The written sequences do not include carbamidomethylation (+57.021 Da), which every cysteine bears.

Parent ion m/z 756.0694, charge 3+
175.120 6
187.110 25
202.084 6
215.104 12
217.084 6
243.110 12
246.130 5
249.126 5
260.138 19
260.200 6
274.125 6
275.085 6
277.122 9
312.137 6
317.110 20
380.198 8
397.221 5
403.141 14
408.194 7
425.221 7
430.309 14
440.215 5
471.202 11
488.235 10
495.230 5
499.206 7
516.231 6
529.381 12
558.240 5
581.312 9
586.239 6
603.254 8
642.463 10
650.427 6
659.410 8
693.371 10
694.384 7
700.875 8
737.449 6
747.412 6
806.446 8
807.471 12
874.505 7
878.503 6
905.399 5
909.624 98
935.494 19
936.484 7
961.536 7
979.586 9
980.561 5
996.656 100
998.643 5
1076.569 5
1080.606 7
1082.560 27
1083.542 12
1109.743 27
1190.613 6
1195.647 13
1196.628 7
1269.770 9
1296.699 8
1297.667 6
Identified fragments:
ion	m/z
a2	249.126
b2	277.122
y7	659.410
y15²⁺	700.875
y10	874.505
y11	961.536
b9	1076.569
b10	1190.613
What it could be: {"EFLTFEVPLNDSGSAGLGVSVK": "strong"}
Mods: none
Error: +14.8 ppm
Cleavages seen: 7 of 21
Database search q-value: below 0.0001
Protein match: Partitioning defective 3 homolog (PARD3, Q8TEW0)
Location: 585-606
Neutral mass: 2265.186 Da
Stretches of unproven order: E1-F2, L3-V7, P8-L9, G13-A15, G16-K22

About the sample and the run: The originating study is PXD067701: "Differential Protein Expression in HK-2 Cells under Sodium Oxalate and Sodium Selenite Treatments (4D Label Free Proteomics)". This one is from Homo sapiens. Experimental condition: strain: HK-2; material: cells. Cleaved with trypsin. Data were collected with HCD fragmentation on Q Exactive.